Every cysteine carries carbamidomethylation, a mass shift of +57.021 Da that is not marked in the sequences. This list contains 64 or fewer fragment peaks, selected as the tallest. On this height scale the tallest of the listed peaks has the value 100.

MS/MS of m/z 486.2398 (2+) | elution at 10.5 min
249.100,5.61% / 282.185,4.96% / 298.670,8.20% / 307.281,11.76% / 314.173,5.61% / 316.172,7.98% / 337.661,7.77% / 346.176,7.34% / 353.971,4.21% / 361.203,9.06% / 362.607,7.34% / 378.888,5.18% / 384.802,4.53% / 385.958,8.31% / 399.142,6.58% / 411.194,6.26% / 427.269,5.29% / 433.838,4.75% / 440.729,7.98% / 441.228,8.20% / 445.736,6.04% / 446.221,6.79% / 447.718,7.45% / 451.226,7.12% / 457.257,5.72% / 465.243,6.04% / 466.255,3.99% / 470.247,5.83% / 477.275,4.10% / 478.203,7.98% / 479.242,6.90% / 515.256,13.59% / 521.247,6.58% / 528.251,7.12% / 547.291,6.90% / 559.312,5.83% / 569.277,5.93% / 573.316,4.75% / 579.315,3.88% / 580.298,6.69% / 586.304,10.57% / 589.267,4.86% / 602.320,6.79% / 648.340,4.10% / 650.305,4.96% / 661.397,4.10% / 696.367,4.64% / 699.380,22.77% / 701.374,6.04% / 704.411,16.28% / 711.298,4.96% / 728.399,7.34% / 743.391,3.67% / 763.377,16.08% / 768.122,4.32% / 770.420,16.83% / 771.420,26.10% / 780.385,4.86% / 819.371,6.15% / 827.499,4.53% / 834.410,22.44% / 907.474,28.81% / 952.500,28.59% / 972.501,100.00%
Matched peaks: b4 = 451.226; y4 = 521.247; y5 = 650.305; y6-64 = 699.380; y6 = 763.377; y7 = 834.410
Possible sequences:
#1 HAIEM[Oxidation]QAR	probable
Mods: oxidation on M5
Molecular formula: C39H66N14O13S
Matched intensity: 13%
Backbone bonds with an ion: 4 of 7
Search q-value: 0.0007
From protein: 7-cyano-7-deazaguanine synthase (queC, B8H3X3)
Residues: 44-51
Taxon: Caulobacter vibrioides
Precursor neutral mass: 970.465 Da

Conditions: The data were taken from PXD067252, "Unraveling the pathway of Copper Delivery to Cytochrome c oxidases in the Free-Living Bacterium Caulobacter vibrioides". Sample source (organism): Caulobacter vibrioides NA1000. Sample details: strain: NA1000; material: whole cells. The protease used was trypsin. Instrument | timsTOF Pro.